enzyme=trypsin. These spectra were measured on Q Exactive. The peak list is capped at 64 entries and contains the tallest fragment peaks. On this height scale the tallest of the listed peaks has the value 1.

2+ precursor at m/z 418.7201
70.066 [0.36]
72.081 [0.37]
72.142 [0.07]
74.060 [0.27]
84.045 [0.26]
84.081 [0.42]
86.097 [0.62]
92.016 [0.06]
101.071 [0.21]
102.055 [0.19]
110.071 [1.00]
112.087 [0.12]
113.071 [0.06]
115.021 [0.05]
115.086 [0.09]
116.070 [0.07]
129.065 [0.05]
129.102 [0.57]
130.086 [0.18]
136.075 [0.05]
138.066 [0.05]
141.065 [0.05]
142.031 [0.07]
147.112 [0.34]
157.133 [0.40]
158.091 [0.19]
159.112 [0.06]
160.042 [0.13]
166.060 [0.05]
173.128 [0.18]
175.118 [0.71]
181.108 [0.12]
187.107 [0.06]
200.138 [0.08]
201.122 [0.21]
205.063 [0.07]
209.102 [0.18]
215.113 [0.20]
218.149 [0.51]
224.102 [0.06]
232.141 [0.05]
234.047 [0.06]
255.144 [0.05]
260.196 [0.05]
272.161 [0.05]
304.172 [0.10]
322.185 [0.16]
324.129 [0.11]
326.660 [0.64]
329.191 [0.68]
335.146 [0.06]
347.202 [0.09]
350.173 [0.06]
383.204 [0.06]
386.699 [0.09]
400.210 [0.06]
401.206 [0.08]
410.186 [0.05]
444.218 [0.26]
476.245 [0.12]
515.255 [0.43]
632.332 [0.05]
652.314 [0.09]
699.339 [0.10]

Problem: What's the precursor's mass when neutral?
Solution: 835.426 Da, obtained as 2 × (m/z − 1.00728).

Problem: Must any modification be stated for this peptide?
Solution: Yes (deamidation on N5).

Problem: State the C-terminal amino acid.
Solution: The residue is arginine (R).

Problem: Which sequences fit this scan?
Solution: AIHAN(deam)GPR
Match probability: 0.99

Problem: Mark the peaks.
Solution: 175.12 y1 +R; 329.19 y3 +GP; 444.22 y4 +N(deam); 515.26 y5 +A; 652.31 y6 +H; 326.66 y6²⁺; 383.20 y7²⁺ +I; 322.19 b3 +AIH; 158.09 y1-NH3; 255.14 y2-NH3; 304.17 b3-H2O; 157.13 a2; 181.11 int. HA-CO; 209.10 int. HA; 324.13 int. HAN(deam); 70.07 imm. P; 86.10 imm. L/I; 110.07 imm. H; 112.09 imm. R-NH3

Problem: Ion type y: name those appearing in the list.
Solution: y1, y3, y4, y5, y6 and y7.